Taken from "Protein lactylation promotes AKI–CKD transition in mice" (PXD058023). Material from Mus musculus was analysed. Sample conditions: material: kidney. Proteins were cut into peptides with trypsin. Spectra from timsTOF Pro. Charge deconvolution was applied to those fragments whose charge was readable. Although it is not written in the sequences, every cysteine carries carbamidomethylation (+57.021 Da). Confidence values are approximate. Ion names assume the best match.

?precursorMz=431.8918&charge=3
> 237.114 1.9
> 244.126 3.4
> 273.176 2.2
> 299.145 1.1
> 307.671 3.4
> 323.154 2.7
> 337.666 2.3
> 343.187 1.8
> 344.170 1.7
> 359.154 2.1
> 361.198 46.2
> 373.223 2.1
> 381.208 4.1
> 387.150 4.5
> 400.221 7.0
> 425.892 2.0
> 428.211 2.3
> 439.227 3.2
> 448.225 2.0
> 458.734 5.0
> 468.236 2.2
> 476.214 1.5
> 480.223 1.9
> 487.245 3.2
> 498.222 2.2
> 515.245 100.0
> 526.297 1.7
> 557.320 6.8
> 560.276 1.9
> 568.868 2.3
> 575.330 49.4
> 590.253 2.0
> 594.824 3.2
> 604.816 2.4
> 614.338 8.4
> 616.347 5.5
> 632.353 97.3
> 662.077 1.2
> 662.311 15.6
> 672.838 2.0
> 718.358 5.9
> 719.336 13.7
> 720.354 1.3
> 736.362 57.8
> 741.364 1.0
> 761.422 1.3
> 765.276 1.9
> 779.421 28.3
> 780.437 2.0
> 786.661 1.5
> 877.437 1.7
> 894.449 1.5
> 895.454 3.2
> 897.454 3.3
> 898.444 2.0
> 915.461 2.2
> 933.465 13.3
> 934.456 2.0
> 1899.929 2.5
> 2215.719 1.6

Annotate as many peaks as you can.
515.245 is b5, 632.353 is y4, 575.330 is y3, 361.198 is y2, 779.421 is y5, 662.311 is b6, 719.336 is b7, 933.465 is b8, 614.338 is y4-H2O, 400.221 is b4, 557.320 is y3-H2O, 387.150 is int DGVD, 244.126 is b2, 915.461 is b8-H2O, 498.222 is b5-NH3, 425.892 is prec-H2O+++, 560.276 is b9++, 343.187 is y2-H2O, 344.170 is y2-NH3, 894.449 is y6

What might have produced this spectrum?
KDGVDFGK(hib)WR
Match probability: 90%

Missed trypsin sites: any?
The count is 1, after K1.

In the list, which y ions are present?
y2, y3, y4, y5 and y6.